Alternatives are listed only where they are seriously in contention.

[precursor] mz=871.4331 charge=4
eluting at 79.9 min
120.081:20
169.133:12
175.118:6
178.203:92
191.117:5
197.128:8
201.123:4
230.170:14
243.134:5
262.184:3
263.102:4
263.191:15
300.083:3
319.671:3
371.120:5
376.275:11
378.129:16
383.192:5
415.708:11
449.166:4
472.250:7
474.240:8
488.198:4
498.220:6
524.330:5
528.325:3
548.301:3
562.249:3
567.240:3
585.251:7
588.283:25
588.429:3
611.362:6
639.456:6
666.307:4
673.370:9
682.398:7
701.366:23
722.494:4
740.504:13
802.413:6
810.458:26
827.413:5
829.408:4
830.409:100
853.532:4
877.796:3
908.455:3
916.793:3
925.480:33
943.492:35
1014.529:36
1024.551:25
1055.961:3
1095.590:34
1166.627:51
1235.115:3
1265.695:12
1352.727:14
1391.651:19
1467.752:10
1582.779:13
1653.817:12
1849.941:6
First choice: [+229.1629]-EDNIELAFDDLEPVADDSVAAVDQASHLVR (confidence 99%)
PTMs: a TMT 6/10/11-plex tag on the N-terminus | Formula: C147[13C]4H237N38[15N]O55 | Mass error: -0.5 ppm | Explained intensity: 74% | Backbone bonds with an ion: 22 of 29 | Taxon: Mus musculus | Residues whose order the peaks leave open: E1-D2, F8-D10, L11-E12, P13-V14, H27-V29
Matched peaks:
120.081 imm. F
169.133 internal PV-CO
175.118 y1
197.128 internal PV
230.170 whole tag
243.134 internal IE
263.102 internal FD
378.129 internal FDD
383.192 internal PVAD
449.166 internal AFDD
474.240 b2
498.220 internal PVADD
524.330 y4
548.301 y10²⁺
585.251 internal PVADDS
588.283 b3
611.362 y5
673.370 a4
682.398 y6
701.366 b4
802.413 a5
810.458 y7
827.413 y16²⁺
830.409 b5
908.455 y8-NH3
925.480 y8
943.492 b6
1014.529 b7
1024.551 y9
1095.590 y10
1166.627 y11
1265.695 y12
1352.727 y13
1391.651 b10
1467.752 y14
1582.779 y15
1653.817 y16
1849.941 y18

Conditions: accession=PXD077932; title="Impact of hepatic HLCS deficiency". Organism(s): Mus musculus. The sample: run type: fraction series; material: liver; genotype: Hlcs floxed; time: 24 h fasted; tmt mix: eGFP-injected control and iCre-injected Hlcs liver knockout; fraction: 23. enzyme=trypsin. The measurements used Orbitrap Fusion Lumos as the mass spectrometer and HCD for fragmentation.